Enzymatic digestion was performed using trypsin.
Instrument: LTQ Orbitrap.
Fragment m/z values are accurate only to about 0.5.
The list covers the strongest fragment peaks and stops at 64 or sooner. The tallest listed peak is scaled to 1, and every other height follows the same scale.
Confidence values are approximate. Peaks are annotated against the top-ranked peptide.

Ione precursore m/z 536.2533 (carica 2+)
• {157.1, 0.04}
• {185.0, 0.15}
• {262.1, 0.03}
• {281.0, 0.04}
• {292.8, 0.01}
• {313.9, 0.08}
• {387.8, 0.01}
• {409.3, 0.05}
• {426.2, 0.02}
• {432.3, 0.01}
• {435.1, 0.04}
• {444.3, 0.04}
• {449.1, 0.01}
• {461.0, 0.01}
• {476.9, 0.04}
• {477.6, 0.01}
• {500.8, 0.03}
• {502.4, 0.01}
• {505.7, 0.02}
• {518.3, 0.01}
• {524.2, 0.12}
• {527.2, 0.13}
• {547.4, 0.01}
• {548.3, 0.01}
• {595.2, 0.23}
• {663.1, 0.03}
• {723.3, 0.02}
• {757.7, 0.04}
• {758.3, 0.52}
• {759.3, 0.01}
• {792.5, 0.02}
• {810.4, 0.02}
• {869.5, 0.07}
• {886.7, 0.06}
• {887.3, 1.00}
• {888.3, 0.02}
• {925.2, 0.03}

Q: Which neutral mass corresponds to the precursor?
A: Multiplying (m/z − 1.00728) by 2 gives a neutral mass of 1070.492 Da.

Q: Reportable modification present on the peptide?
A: No, none to report.

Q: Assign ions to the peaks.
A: 262.1 is y2, 409.3 is y3, 524.2 is y4, 595.2 is y5, 758.3 is y6, 887.3 is y7, 444.3 is y7^2, 500.8 is y8^2, 185.0 is b2, 313.9 is b3, 476.9 is b4, 663.1 is b6, 925.2 is b8, 869.5 is y7-18, 435.1 is y7-18^2, 157.1 is a2, 527.2 is precursor-18^2, 759.3 is y6+i, 888.3 is y7+i

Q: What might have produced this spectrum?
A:
- ALEYADFDK, probability 99%